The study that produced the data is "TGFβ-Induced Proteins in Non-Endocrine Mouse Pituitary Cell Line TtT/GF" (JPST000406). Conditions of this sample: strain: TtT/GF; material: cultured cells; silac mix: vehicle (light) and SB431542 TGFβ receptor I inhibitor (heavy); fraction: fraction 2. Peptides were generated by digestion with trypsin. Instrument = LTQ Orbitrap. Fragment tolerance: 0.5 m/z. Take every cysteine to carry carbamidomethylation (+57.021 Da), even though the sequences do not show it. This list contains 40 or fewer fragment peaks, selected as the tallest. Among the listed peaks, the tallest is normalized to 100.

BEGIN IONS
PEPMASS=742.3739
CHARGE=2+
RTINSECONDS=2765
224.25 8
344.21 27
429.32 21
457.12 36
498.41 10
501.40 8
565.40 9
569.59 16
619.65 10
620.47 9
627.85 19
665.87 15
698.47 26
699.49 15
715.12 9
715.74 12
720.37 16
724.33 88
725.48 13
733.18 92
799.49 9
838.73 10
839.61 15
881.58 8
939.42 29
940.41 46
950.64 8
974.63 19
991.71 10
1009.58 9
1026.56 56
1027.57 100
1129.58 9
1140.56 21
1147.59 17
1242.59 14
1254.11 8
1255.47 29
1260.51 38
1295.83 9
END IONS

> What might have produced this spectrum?
VEDLSTCNDLIAK[Label:13C(6)]
Confidence: 0.99

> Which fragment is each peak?
y(2) = 224.25, b(3) = 344.21, a(4) = 429.32, b(4) = 457.12, y(5) = 565.40, parent-H2O(2+) = 733.18, y(7) = 839.61, y(8) = 940.41, y(9) = 1027.57, b(10)-H2O = 1129.58, y(10) = 1140.56, b(10) = 1147.59, b(11)-H2O = 1242.59, y(11) = 1255.47, b(11) = 1260.51

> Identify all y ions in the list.
y2, y5, y7, y8, y9, y10 and y11.